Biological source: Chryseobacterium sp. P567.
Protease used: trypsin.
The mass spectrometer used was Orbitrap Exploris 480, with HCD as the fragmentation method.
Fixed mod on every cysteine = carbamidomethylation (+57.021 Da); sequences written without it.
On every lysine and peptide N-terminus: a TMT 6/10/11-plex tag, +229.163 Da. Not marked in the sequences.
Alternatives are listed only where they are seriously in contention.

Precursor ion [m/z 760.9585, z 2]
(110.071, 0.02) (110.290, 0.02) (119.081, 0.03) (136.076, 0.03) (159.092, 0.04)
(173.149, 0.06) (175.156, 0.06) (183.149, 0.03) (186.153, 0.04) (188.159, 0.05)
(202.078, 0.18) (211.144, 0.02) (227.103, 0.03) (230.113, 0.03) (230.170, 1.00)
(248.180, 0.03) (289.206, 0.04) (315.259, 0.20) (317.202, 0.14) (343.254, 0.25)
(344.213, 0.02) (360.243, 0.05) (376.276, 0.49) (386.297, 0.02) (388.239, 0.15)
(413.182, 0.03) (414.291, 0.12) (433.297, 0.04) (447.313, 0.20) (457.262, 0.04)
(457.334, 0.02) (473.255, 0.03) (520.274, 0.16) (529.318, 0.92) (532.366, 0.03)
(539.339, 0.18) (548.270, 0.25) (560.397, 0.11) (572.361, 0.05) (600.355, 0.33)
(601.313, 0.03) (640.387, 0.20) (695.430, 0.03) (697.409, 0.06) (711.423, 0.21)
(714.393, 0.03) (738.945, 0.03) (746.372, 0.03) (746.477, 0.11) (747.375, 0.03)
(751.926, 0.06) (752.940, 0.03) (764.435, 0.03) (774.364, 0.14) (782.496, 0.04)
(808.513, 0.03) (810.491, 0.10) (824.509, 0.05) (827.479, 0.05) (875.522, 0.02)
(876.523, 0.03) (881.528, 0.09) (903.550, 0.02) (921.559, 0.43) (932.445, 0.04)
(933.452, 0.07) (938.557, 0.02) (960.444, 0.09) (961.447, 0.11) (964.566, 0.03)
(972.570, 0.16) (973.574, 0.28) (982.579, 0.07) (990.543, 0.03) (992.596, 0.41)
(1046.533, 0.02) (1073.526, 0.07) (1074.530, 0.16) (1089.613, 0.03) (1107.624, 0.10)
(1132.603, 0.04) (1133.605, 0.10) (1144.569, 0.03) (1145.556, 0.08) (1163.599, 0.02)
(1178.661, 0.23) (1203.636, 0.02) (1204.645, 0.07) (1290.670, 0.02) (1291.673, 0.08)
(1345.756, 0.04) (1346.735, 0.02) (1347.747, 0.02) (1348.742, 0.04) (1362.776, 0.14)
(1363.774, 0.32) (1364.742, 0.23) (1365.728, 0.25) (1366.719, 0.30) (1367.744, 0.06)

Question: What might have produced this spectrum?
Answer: IADAPIATYK (prob. 99%)

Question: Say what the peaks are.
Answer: immonium Y = 136.08, int(PI-CO) = 183.15, int(PI) = 211.14, cleaved tag = 230.17, a1 = 315.26, b1 = 343.25, y1 = 376.28, a2 = 386.30, b2 = 414.29, b3 = 529.32, y2 = 539.34, a4 = 572.36, b4 = 600.36, y3 = 640.39, b5 = 697.41, y4 = 711.42, a6 = 782.50, b6 = 810.49, y5 = 824.51, b7 = 881.53, y6-H2O = 903.55, y6 = 921.56, b8-H2O = 964.57, b8 = 982.58, y7 = 992.60, y8-H2O = 1089.61, y8 = 1107.62, y9 = 1178.66

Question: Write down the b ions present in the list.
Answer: b1, b2, b3, b4, b5, b6, b7 and b8.

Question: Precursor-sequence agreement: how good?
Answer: Using the theoretical m/z of 760.9581, one obtains an error of +0.6 ppm.